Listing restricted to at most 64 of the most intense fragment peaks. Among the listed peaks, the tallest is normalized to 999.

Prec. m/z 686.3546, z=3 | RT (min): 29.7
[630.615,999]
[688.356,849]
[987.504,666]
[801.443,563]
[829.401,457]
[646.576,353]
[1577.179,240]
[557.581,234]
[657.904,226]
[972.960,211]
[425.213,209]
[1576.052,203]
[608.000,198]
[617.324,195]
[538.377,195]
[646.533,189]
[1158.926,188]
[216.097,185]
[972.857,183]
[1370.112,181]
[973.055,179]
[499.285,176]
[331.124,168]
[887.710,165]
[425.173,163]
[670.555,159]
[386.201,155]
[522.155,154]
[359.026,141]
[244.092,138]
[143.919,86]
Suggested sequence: NTIGLSQDIQDAIAQQDVK
How sure: high, 90%
Theoretical neutral mass: 2056.0437 Da
Precursor mass error: -0.8 ppm
Share of listed intensity explained: 41%
Backbone bonds with an ion: 8 of 18
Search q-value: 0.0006
Measured neutral mass: 2056.042 Da
Peaks accounted for:
[630.615,999] [unknown]
[688.356,849] [y6]
[987.504,666] [y9]
[801.443,563] [y7]
[829.401,457] [b8]
[646.576,353] [unknown]
[1577.179,240] [unknown]
[557.581,234] [unknown]
[657.904,226] [unknown]
[972.960,211] [unknown]
[425.213,209] [unknown]
[1576.052,203] [unknown]
[608.000,198] [unknown]
[617.324,195] [y5]
[538.377,195] [unknown]
[646.533,189] [unknown]
[1158.926,188] [unknown]
[216.097,185] [b2]
[972.857,183] [unknown]
[1370.112,181] [unknown]
[973.055,179] [unknown]
[499.285,176] [b5]
[331.124,168] [int. SQD]
[887.710,165] [unknown]
[425.173,163] [unknown]
[670.555,159] [unknown]
[386.201,155] [b4]
[522.155,154] [unknown]
[359.026,141] [unknown]
[244.092,138] [unknown]
[143.919,86] [unknown]

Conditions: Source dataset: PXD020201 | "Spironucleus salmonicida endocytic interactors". The material is from Spironucleus salmonicida. Experimental condition: extract: native anti-HA co-immunoprecipitation eluate. The proteins were cleaved with trypsin. Spectrometer: Orbitrap Fusion Lumos.